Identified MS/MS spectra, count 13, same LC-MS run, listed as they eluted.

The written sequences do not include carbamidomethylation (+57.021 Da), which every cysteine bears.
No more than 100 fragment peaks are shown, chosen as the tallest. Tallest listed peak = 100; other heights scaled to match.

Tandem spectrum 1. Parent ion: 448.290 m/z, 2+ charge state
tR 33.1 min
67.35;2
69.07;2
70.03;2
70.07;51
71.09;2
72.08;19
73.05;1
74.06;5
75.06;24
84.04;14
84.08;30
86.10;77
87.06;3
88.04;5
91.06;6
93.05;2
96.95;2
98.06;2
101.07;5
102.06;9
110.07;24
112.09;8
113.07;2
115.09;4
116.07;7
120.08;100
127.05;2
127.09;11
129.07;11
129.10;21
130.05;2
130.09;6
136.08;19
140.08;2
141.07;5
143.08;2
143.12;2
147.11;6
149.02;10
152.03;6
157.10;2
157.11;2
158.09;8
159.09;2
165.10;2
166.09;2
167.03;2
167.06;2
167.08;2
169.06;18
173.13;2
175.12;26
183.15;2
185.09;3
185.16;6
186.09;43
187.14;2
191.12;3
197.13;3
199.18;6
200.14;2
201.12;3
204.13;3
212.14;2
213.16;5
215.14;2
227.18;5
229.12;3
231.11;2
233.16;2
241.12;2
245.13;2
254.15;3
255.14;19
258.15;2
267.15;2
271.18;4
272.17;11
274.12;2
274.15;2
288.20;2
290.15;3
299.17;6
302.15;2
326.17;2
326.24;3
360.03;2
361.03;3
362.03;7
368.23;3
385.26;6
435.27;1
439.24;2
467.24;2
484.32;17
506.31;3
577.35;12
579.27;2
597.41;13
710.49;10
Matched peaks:
70.07 → P immonium
72.08 → V immonium
84.04 → Q-NH3 immonium
86.10 → L/I immonium
101.07 → Q immonium
112.09 → R-NH3 immonium
157.11 → y1-H2O
158.09 → a2
169.06 → b2-NH3
175.12 → y1
186.09 → b2
255.14 → y2-NH3
271.18 → a3
272.17 → y2
299.17 → b3
326.24 → int LIV
368.23 → y3-NH3
385.26 → y3
484.32 → y4
597.41 → y5
710.49 → y6
Top candidate: GQLIVLPR
Match confidence: 0.99

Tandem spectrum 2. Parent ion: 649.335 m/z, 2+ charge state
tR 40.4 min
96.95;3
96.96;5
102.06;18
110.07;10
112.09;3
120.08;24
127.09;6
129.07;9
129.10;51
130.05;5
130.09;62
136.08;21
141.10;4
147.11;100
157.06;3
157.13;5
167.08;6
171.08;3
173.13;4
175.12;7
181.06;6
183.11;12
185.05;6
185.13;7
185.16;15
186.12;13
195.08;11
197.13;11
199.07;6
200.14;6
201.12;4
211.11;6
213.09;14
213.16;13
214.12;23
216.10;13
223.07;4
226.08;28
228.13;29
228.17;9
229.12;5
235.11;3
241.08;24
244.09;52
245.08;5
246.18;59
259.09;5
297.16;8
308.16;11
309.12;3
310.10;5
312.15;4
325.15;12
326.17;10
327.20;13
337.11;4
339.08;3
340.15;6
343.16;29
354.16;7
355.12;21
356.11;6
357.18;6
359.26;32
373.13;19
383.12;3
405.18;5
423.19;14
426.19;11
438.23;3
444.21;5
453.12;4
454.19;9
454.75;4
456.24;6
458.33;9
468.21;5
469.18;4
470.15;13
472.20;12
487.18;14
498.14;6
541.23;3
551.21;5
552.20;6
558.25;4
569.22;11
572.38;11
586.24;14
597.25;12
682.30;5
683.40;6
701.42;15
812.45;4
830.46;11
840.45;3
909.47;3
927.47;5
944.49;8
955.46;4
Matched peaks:
102.06 → E immonium
129.10 → y1-H2O
130.09 → y1-NH3
147.11 → y1
213.09 → a2
223.07 → b2-H2O
228.17 → y2-H2O
241.08 → b2
246.18 → y2
325.15 → int ENV-H2O
326.17 → a3
327.20 → int NVI
343.16 → int ENV
354.16 → b3
355.12 → int NEE-H2O
357.18 → int EIN
359.26 → y3
373.13 → int NEE
456.24 → int ENVI
458.33 → y4
468.21 → b4
472.20 → int EENV
487.18 → int NEEN
572.38 → y5
597.25 → b5
683.40 → y6-H2O
701.42 → y6
812.45 → y7-H2O
830.46 → y7
927.47 → y8-NH3
944.49 → y8
Top candidate: [Gln->pyro-Glu]-QEINEENVIVK
Match confidence: 0.99

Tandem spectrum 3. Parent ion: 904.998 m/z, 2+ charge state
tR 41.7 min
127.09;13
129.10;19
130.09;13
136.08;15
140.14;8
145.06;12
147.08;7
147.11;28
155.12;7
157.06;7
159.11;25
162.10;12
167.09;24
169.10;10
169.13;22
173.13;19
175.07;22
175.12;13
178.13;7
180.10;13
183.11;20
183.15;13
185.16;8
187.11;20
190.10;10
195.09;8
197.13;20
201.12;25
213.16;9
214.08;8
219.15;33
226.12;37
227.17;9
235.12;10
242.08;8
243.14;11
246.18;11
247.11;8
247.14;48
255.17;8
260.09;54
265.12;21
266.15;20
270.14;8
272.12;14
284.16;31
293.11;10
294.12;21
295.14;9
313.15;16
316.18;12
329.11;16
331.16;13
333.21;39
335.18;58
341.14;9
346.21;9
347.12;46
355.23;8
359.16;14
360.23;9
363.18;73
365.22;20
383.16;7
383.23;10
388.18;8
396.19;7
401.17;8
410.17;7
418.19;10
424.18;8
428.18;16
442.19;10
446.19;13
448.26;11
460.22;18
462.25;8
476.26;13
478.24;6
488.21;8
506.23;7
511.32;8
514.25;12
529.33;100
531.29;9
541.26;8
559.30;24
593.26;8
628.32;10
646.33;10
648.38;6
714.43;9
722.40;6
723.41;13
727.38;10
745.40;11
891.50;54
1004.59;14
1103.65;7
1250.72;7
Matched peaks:
129.10 → y1-H2O
130.09 → y1-NH3
147.11 → y1
173.13 → a2
183.11 → b2-H2O
201.12 → b2
226.12 → int PAG
242.08 → int SGD-H2O
246.18 → y2
260.09 → int SGD
266.15 → int PVS-H2O
270.14 → b3-H2O
272.12 → int GDV
284.16 → int PVS
333.21 → y3
346.21 → int VFV
347.12 → int SSGD
359.16 → int SGDV
360.23 → int FVI
363.18 → int PAGH
383.23 → int PVSV
442.19 → b5-H2O
511.32 → y5-H2O
529.33 → y5
541.26 → b6-H2O
559.30 → int PAGHPV
648.38 → y6-H2O
723.41 → y7
891.50 → y9
1004.59 → y10
1103.65 → y11
1250.72 → y12
Top candidate: LSSGDVFVIPAGHPVSVK
Match confidence: 0.99

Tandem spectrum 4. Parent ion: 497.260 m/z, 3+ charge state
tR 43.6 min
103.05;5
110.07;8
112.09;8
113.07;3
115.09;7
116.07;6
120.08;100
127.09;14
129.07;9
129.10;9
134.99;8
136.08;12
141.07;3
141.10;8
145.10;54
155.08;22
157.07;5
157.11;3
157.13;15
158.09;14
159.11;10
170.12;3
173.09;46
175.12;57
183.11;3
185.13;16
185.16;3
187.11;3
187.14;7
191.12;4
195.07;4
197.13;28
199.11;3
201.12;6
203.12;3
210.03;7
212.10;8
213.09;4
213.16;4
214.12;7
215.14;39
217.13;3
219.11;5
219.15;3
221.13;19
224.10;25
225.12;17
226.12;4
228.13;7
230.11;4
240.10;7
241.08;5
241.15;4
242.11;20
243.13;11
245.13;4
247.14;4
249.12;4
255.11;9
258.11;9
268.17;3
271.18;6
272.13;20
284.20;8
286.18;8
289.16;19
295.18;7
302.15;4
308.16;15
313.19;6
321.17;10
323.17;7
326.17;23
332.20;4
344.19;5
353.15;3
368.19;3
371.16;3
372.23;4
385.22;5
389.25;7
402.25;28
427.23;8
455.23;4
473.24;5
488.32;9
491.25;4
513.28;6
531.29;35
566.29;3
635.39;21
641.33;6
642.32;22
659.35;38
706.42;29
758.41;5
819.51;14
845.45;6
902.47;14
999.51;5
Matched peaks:
112.09 → R-NH3 immonium
120.08 → F immonium
127.09 → int PG-CO
155.08 → int PG
157.11 → y1-H2O
158.09 → y1-NH3
159.11 → int SV-CO
175.12 → y1
187.11 → int SV
215.14 → a2
217.13 → int FP-CO
221.13 → int TF-CO
224.10 → int PGS-H2O
225.12 → b2-H2O
228.13 → int VQ
230.11 → int QE-CO
240.10 → int QE-H2O
242.11 → int PGS
243.13 → b2
245.13 → int FP
249.12 → int TF
258.11 → int QE
272.13 → y2-NH3
289.16 → y2
302.15 → int FPG
321.17 → y5-H2O^2
326.17 → b3-H2O
344.19 → b3
385.22 → y3-NH3
402.25 → y3
473.24 → b4-H2O
491.25 → b4
513.28 → y4-H2O
531.29 → y4
641.33 → y5-H2O
642.32 → y5-NH3
659.35 → y5
758.41 → y6
845.45 → y7
902.47 → y8
999.51 → y9
Top candidate: ELTFPGSVQEINR
Match confidence: 0.99
Probable second peptide in the scan: TALAFVTLR/2 at m/z 496.30, with b2 173.09, b3 286.18, y3 389.25, y4 488.32, y5 635.39, y6 706.42, y7 819.51

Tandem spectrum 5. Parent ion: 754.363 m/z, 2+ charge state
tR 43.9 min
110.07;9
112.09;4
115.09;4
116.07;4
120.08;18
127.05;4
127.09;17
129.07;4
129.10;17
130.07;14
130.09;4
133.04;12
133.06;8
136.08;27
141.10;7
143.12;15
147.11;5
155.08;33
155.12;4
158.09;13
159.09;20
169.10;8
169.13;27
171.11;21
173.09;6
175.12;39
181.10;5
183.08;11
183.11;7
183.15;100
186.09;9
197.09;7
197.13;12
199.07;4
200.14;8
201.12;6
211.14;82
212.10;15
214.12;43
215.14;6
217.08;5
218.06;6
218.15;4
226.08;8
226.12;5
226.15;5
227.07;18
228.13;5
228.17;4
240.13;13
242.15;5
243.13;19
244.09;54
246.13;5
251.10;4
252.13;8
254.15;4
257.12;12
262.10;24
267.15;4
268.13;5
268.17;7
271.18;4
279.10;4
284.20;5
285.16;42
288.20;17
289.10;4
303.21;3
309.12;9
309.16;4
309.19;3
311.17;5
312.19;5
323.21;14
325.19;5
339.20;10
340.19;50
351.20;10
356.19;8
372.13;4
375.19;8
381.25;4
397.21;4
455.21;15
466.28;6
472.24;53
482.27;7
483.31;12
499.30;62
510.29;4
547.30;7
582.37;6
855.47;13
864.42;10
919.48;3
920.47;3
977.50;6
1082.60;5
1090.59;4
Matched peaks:
112.09 → R-NH3 immonium
133.04 → C(cam) immonium
136.08 → Y immonium
158.09 → y1-NH3
173.09 → a2
175.12 → y1
183.08 → b2-H2O
271.18 → y2-NH3
288.20 → y2
482.27 → y4-NH3
499.30 → y4
864.42 → y7
977.50 → y8
1090.59 → y9
Top candidate: EAGCLLSYDPNLR
Match confidence: 0.98

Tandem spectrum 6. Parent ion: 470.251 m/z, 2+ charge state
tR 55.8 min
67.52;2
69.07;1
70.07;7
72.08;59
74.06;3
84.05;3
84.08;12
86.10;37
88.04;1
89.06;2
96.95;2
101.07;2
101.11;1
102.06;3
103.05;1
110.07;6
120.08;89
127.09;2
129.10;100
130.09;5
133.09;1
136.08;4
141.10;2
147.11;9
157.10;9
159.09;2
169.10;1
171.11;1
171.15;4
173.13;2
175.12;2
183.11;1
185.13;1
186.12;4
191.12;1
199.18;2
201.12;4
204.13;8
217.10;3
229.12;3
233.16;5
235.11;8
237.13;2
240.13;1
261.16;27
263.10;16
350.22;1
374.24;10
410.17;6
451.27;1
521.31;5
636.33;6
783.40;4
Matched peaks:
72.08 → V immonium
84.08 → K-NH3 immonium
86.10 → L/I immonium
88.04 → D immonium
101.11 → K immonium
120.08 → F immonium
129.10 → a2
130.09 → y1-NH3
147.11 → y1
157.10 → b2
171.11 → int LG
186.12 → y2-H2O
204.13 → y2
235.11 → int FD-CO
261.16 → y3
263.10 → int FD
374.24 → y4
410.17 → int FDF
521.31 → y5
636.33 → y6
783.40 → y7
Top candidate: GVFDFLGGK
Match confidence: 0.99

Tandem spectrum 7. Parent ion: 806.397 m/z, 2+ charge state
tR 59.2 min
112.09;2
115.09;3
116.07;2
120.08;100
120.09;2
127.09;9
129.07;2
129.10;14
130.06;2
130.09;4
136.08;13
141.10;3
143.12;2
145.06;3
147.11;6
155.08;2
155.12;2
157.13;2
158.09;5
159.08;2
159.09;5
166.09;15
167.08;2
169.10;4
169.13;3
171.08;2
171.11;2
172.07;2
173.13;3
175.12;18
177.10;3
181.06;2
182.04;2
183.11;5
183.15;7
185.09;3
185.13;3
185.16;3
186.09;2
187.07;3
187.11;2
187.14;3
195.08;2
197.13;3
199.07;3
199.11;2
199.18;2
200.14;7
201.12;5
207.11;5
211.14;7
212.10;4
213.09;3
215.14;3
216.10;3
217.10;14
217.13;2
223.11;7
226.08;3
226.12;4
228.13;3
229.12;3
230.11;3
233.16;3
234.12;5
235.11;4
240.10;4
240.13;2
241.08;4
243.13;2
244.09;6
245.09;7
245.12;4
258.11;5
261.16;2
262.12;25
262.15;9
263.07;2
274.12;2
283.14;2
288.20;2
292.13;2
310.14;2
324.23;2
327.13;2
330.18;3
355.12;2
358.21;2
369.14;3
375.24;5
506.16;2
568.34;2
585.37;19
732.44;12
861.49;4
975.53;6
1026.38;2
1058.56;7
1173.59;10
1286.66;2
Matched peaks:
112.09 → R-NH3 immonium
120.08 → F immonium
158.09 → y1-NH3
173.13 → int LS-CO
175.12 → y1
183.11 → int LS-H2O
183.15 → int PI-CO
200.14 → int NI-CO
201.12 → int LS
211.14 → int PI
216.10 → int NE-CO
226.08 → int NE-H2O
228.13 → int NI
229.12 → int ID
234.12 → a2
244.09 → int NE
245.09 → b2-NH3
245.12 → y2-NH3
262.12 → b2
262.15 → y2
263.07 → int DM[Oxidation]
324.23 → int PIL
358.21 → y3-NH3
375.24 → y3
506.16 → int DM[Oxidation]NE
568.34 → y5-NH3
585.37 → y5
732.44 → y6
861.49 → y7
975.53 → y8
1058.56 → y9-CH4SO
1173.59 → y10-CH4SO
Top candidate: FNIDM[Oxidation]NEFPILSR
Match confidence: 0.99

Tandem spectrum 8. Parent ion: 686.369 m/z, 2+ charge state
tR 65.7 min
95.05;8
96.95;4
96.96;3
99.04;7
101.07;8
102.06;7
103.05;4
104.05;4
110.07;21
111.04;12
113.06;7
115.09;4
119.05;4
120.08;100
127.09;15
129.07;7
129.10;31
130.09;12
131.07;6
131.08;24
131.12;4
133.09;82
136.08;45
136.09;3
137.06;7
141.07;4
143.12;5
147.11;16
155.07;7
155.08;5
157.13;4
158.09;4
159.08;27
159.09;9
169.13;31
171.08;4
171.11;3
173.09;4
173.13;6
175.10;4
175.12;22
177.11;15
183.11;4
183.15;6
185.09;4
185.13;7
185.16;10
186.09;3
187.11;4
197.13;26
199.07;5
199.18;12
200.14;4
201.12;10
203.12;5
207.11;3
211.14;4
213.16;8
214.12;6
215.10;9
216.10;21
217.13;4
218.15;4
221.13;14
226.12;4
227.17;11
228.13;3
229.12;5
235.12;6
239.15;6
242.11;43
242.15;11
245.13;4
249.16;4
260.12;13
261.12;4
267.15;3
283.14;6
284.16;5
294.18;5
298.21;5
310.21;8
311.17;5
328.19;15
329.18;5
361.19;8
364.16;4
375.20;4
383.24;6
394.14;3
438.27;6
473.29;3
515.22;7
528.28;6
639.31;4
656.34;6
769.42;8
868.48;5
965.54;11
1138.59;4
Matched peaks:
101.07 → Q immonium
120.08 → F immonium
129.10 → y1-H2O
130.09 → y1-NH3
131.08 → a2
141.07 → b2-H2O
147.11 → y1
159.08 → b2
242.11 → b3-H2O
260.12 → b3
294.18 → y2
310.21 → int PVL
311.17 → int LQS-H2O
329.18 → int LQS
438.27 → int PVLQ
528.28 → y4
639.31 → y5-NH3
656.34 → y5
769.42 → y6
868.48 → y7
965.54 → y8
Top candidate: SATFPVLQSFFK
Match confidence: 0.99

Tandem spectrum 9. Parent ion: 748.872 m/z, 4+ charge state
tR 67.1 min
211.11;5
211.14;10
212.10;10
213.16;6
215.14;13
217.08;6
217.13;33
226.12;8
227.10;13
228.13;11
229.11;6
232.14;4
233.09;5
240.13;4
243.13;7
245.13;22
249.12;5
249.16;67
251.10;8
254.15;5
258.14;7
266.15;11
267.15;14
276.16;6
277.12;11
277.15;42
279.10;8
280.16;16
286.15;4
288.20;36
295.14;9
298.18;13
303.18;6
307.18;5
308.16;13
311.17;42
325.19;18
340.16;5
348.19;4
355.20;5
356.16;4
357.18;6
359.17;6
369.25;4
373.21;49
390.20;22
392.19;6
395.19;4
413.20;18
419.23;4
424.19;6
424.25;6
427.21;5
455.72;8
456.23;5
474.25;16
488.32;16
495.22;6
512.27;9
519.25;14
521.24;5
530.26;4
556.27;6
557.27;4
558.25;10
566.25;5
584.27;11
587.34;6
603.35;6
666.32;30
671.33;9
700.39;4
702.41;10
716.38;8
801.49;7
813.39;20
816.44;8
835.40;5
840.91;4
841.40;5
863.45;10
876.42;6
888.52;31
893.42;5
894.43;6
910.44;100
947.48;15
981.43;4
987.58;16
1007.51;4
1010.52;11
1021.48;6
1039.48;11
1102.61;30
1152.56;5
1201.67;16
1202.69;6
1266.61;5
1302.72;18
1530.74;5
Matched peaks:
232.14 → y2
249.16 → a2
277.15 → b2
286.15 → y3-NH3
303.18 → y3
311.17 → int PVN
348.19 → int YIA
355.20 → int SAPV
357.18 → int NLE
392.19 → int PFF
419.23 → int YIAA
424.19 → int FFE
424.25 → int PVNL
427.21 → int AAFH
455.72 → y8^2
519.25 → y5
521.24 → int EPFF
666.32 → y6
813.39 → y7
816.44 → b7
893.42 → y8-NH3
910.44 → y8
947.48 → b8
1039.48 → y9
1152.56 → y10
1266.61 → y11
1530.74 → b15
Top candidate: LYIAAFHMPPSSGSAPVNLEPFFESAGR
Match confidence: 0.99

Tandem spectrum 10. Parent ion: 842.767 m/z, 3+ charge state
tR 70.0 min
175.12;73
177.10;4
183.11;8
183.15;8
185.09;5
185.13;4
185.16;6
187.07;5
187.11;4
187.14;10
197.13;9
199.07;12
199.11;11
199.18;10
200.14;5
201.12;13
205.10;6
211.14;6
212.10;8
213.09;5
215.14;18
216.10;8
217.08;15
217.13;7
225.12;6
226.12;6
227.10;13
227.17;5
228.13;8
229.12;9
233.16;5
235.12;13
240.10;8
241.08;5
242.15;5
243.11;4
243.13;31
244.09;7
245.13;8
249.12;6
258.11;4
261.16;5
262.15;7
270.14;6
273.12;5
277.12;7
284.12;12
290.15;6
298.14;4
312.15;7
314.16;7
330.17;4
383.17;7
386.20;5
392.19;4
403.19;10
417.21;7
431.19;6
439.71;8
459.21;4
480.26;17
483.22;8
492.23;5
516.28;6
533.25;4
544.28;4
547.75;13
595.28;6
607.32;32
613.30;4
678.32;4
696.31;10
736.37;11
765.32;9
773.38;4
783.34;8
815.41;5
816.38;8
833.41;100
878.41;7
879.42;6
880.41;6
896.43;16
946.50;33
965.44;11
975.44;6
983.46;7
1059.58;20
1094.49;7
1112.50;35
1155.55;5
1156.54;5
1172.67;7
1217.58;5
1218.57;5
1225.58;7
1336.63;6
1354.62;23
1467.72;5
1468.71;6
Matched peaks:
175.12 → y1
177.10 → int GF-CO
183.11 → int SL-H2O
183.15 → int LP-CO
185.09 → int PS
187.07 → int EG
199.07 → int SE-H2O
199.11 → int PE-CO
199.18 → int LL-CO
201.12 → int SL
205.10 → int GF
211.14 → int LP
215.14 → int EL-CO
217.08 → int SE
225.12 → int EL-H2O
227.10 → int PE
227.17 → int LL
229.12 → int LD
233.16 → int FL-CO
235.12 → b2
243.13 → int EL
261.16 → int FL
273.12 → y2-NH3
284.12 → int PEG
290.15 → y2
312.15 → int LSE-H2O
314.16 → b3-H2O
330.17 → int LSE
383.17 → b7-H2O^2
386.20 → y3-NH3
417.21 → y7^2
431.19 → int PEGF
439.71 → b8-H2O^2
483.22 → b9-H2O^2
492.23 → b9^2
533.25 → b5
544.28 → int PEGFL
547.75 → b10-H2O^2
607.32 → y5
613.30 → b11^2
696.31 → b6
736.37 → y6
765.32 → b7-H2O
783.34 → b7
815.41 → y7-H2O
816.38 → y7-NH3
833.41 → y7
878.41 → b8-H2O
896.43 → b8
946.50 → y8
965.44 → b9-H2O
983.46 → b9
1059.58 → y9
1094.49 → b10-H2O
1112.50 → b10
1172.67 → y10
1225.58 → b11
1336.63 → b12-H2O
1354.62 → b12
1467.72 → b13
1468.71 → b13 iso1
Top candidate: HPPSNYSLSELELLLPEGFLDR
Match confidence: 0.99

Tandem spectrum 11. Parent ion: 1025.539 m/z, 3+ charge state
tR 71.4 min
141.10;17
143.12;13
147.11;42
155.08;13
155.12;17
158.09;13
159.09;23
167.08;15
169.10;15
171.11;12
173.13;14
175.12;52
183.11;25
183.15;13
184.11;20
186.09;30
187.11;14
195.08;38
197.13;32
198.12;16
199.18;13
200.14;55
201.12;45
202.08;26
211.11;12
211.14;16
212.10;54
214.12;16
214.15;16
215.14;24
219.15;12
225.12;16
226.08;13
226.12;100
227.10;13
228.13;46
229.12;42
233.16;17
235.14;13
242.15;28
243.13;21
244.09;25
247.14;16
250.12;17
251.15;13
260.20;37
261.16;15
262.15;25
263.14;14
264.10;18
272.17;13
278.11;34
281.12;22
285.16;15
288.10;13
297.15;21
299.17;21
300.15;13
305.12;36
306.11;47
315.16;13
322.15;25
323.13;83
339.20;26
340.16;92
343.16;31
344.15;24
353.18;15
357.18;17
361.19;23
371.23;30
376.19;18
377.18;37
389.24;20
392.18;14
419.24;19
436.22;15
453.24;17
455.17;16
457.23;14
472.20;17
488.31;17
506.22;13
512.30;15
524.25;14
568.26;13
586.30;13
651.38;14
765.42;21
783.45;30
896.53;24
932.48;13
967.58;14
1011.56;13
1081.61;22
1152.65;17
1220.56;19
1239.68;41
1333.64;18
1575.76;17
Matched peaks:
158.09 → y1-NH3
175.12 → y1
202.08 → b2
262.15 → y2
297.15 → b3-H2O
315.16 → b3
512.30 → y4
783.45 → y7
896.53 → y8
967.58 → y9
1081.61 → y10
1152.65 → y11
1220.56 → b11
1239.68 → y12
1333.64 → b12
1575.76 → b14
Top candidate: NSIDAVSDRDFLLEFLSANAITAVHLSR
Match confidence: 0.99
Probable second peptide in the scan: NPQLQDLDIFVNYVEIK/2 at m/z 1024.54, with y1 147.11, b2 212.10, y2 260.20, b3 340.16, y3 389.24, b4 453.24, y4 488.31, y5 651.38, y6 765.42

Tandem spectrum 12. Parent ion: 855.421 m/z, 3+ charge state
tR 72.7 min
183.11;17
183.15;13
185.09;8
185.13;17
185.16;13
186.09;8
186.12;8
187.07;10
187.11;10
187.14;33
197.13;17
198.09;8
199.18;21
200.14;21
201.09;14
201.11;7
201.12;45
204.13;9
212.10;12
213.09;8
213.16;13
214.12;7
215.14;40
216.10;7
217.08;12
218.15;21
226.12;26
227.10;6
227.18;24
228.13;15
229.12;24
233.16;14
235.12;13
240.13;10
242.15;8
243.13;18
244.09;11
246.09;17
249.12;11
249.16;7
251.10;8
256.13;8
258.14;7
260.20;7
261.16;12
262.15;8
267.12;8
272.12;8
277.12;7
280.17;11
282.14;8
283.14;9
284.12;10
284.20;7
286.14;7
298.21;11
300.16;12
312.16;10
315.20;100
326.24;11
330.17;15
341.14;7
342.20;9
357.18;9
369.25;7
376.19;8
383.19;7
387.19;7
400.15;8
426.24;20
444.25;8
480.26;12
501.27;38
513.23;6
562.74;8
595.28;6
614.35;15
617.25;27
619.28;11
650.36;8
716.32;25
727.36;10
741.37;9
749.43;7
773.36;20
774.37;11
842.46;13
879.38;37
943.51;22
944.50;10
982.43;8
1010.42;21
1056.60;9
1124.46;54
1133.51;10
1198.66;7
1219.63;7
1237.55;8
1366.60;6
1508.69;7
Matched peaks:
200.14 → y2-H2O
201.12 → y2-NH3
217.08 → b2
218.15 → y2
272.12 → int EAA
282.14 → int IGE-H2O
284.12 → int GEP
284.20 → int LIG
300.16 → int IGE
312.16 → int LTD-H2O
315.20 → y3
330.17 → int LTD
342.20 → int DLI
357.18 → int NIE
426.24 → y4-H2O
444.25 → y4
501.27 → y5
562.74 → b9^2
614.35 → y6
617.25 → b5
619.28 → b10^2
716.32 → b6
842.46 → y8
879.38 → b7
943.51 → y9
982.43 → a8
1010.42 → b8
1056.60 → y10
1124.46 → b9
1198.66 → y12
1237.55 → b10
1366.60 → b11
1508.69 → b13
Top candidate: TDREDVYMNIEAALTDLIGEPAK
Match confidence: 0.99

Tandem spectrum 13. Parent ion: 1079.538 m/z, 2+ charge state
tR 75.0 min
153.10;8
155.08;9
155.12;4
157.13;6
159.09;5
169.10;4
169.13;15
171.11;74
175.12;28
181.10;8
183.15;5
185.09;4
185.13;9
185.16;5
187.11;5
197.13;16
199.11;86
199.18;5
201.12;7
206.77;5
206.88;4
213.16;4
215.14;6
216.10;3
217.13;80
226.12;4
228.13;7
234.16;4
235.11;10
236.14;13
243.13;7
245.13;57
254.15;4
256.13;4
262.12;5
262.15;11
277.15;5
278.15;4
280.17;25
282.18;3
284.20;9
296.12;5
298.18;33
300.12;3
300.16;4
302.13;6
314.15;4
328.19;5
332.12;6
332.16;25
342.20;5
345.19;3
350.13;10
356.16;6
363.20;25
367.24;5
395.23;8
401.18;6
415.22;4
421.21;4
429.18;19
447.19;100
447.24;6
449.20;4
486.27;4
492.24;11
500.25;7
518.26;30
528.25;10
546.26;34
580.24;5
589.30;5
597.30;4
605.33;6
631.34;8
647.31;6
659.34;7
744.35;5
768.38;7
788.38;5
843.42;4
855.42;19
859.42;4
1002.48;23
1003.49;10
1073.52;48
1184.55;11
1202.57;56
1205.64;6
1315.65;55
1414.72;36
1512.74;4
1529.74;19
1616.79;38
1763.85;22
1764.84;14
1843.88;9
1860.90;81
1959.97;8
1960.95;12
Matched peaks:
169.13 → int PV-CO
171.11 → a2
175.12 → y1
181.10 → b2-H2O
185.16 → int VI-CO
197.13 → int PV
199.11 → b2
213.16 → int VI
215.14 → int IE-CO
235.11 → int FS
243.13 → int IE
245.13 → y2-NH3
262.15 → y2
277.15 → int YL
280.17 → b3-H2O
298.18 → b3
302.13 → int SDV
328.19 → int DVI
332.12 → int FSD-H2O
332.16 → int PFS
342.20 → int VIE
345.19 → y3-H2O
350.13 → int FSD
363.20 → y3
367.24 → a4
395.23 → b4
415.22 → int SDVI
447.19 → int PFSD
449.20 → int FSDV
492.24 → y4
546.26 → int PFSDV
605.33 → y5
659.34 → int PFSDVI
744.35 → b7
768.38 → y6
843.42 → b8
855.42 → y7
1002.48 → y8
1073.52 → y9
1184.55 → y10-H2O
1202.57 → y10
1315.65 → y11
1414.72 → y12
1529.74 → y13
1616.79 → y14
1763.85 → y15
1843.88 → y16-NH3
1860.90 → y16
1959.97 → y17
Top candidate: TPVPFSDVIEAFSYLETSR
Match confidence: 0.99

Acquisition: The digest was prepared with trypsin. Precursor fragmentation: HCD.